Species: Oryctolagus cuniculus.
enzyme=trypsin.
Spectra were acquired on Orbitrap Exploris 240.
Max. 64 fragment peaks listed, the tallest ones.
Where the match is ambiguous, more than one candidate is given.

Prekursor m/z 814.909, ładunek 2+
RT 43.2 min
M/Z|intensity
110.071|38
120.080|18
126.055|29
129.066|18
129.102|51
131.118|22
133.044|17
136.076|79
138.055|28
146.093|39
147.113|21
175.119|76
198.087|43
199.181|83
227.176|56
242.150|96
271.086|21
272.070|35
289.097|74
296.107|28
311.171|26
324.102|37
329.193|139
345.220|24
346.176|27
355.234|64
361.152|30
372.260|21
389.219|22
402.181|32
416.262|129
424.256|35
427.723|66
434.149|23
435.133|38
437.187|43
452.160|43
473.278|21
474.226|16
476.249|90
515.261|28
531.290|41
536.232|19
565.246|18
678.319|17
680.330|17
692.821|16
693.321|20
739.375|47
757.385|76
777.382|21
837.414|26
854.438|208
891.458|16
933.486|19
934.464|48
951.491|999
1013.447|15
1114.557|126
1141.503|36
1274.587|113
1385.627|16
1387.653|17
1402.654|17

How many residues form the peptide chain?
Residue count: 14.

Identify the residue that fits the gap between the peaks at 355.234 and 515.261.
The peaks are 160.027 apart, matching cysteine (C) with carbamidomethylation with residue mass 160.031.

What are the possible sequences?
LLQC(+57.02)YPPPEDAAVR [0.99]

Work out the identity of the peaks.
y9	951.491
y8	854.438
y4	416.262
y10	1114.557
y11	1274.587
int(LQ)	242.150
y9(2+)	476.249
a2	199.181
imm Y	136.076
y1	175.119
y7	757.385
int(QC(+57.02))	289.097
y8(2+)	427.723
b3	355.234
b2	227.176
y9-NH3	934.464
y7-H2O	739.375
int(QC(+57.02)Y)	452.160
y5	531.290
int(C(+57.02)Y)	324.102
int(LQC(+57.02))	402.181
int(C(+57.02)Y-CO)	296.107
b4	515.261
y8-NH3	837.414
y12-H2O(2+)+i	693.321
y9-H2O	933.486
int(PPPED)	536.232
int(LQC(+57.02)Y)	565.246
imm C(cam)	133.044
y12	1402.654
y12-H2O(2+)	692.821
y12-NH3	1385.627

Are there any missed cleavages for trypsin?
The peptide contains none.